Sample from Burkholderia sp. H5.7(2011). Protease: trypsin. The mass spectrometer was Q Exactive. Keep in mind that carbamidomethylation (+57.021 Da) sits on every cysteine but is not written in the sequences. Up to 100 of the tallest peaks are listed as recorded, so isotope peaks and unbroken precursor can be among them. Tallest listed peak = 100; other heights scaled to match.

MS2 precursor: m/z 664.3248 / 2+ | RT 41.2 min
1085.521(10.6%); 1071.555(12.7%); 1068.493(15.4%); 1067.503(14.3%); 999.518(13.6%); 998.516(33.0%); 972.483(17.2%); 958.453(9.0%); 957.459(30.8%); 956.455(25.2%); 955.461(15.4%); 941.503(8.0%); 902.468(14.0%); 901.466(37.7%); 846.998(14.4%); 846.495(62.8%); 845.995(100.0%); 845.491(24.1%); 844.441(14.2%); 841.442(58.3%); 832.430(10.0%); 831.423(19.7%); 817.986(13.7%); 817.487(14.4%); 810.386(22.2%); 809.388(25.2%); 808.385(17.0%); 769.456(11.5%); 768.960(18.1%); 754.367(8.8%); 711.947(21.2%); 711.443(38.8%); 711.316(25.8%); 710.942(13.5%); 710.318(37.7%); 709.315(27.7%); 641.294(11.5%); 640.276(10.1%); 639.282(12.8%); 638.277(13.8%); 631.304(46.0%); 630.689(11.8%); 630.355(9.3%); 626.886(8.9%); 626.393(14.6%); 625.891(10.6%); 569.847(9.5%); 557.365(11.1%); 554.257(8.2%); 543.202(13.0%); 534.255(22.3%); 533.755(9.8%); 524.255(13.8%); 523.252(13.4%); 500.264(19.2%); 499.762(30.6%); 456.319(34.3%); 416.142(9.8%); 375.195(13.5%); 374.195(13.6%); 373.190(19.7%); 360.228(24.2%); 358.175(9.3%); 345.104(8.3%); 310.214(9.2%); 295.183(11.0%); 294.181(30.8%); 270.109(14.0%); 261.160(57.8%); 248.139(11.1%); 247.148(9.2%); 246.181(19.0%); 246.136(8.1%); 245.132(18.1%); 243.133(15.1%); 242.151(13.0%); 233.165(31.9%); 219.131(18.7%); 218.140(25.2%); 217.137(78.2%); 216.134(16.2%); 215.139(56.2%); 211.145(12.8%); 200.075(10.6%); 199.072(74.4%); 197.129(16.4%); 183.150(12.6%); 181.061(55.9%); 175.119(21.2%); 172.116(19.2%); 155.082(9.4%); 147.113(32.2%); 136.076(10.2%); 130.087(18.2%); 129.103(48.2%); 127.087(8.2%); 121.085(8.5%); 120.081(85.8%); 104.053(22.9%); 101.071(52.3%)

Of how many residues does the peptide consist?
It contains 11 residues.

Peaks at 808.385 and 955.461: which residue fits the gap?
Spacing 147.076 -> phenylalanine (F), residue mass 147.068.

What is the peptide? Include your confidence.
#1 MLQFVADNDFK, probability 99%

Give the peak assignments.
120.081 is immonium F, 217.137 is a2, 101.071 is immonium Q, 129.103 is y1-H2O, 147.113 is y1, 294.181 is y2, 709.315 is y6, 218.140 is a2 isotope, 104.053 is immonium M, 373.190 is b3, 130.087 is y1-NH3, 245.132 is b2, 808.385 is y7, 955.461 is y8, 638.277 is y5, 523.252 is y4, 295.183 is y2 isotope, 121.085 is immonium F isotope

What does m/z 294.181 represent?
m/z: 294.181 | Ion: y2 | Description: the last 2 residues (FK), charge 1+

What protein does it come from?
Uncharacterized protein (WT26_13315, A0A1B4PSI0, Burkholderia cepacia), residues 298 to 308; it is shared, with other genes numbering 3.